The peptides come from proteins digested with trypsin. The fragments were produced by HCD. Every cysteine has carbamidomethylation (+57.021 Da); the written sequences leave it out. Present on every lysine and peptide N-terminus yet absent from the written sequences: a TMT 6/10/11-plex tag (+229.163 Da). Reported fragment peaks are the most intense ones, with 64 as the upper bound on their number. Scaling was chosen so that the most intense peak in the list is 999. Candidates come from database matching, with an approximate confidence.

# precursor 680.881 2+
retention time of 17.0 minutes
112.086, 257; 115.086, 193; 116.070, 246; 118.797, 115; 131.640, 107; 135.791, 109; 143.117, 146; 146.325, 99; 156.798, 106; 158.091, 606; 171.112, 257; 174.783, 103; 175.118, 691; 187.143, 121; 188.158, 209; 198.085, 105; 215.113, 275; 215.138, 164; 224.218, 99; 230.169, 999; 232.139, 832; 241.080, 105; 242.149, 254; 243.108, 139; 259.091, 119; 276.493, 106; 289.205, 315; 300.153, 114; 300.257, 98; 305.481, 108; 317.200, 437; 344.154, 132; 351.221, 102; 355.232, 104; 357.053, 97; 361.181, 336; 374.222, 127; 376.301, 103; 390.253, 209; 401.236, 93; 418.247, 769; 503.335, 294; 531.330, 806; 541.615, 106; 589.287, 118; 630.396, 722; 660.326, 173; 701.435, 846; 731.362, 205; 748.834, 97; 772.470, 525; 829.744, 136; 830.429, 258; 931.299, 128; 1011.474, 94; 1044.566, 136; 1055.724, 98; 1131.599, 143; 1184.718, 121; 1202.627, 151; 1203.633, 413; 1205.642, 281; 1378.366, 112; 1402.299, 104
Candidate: STIVAAVEEGR (prob. 0.99)
PTMs: only the fixed ones; Chemical formula: C55[13C]4H102N15[15N]O20; Calculated mass: 1359.7561 Da; Bond coverage: 9 of 10; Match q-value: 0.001; Precursor neutral mass: 1359.747 Da; Specificity: one end was not made by the enzyme
Annotation: 112.086 -> imm R-NH3; 143.117 -> int VA-CO; 158.091 -> y1-NH3; 171.112 -> int VA; 175.118 -> y1; 187.143 -> int TI-CO; 215.113 -> y2-NH3; 215.138 -> int TI; 230.169 -> whole tag; 232.139 -> y2; 241.080 -> int EE-H2O; 242.149 -> int VAA; 259.091 -> int EE; 289.205 -> a1; 300.153 -> int AVE; 317.200 -> b1; 344.154 -> y3-NH3; 355.232 -> int IVAA; 361.181 -> y3; 390.253 -> a2; 418.247 -> b2; 503.335 -> a3; 531.330 -> b3; 589.287 -> y5; 630.396 -> b4; 660.326 -> y6; 701.435 -> b5; 731.362 -> y7; 772.470 -> b6; 830.429 -> y8; 1044.566 -> y10